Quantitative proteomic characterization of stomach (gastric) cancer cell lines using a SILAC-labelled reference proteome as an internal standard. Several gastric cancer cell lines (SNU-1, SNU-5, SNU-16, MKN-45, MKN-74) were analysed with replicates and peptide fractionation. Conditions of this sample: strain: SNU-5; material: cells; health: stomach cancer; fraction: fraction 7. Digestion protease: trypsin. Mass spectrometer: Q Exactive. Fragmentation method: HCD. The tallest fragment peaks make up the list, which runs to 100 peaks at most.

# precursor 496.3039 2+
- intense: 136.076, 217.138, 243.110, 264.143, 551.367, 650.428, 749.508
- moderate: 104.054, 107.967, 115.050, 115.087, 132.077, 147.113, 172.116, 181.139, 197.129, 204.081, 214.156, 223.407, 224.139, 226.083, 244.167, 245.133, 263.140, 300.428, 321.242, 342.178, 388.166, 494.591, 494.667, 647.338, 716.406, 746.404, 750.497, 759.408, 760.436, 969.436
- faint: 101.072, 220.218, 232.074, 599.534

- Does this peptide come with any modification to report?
  Yes; a heavy SILAC label on R9.

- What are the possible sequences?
  * NQVVGLVTR(+6.02) (confidence 0.99)

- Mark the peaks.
  y6: 650.428
b2: 243.110
y7: 749.508
y5: 551.367
b3: 342.178
y1: 181.139
b2-17: 226.083
immonium Q: 101.072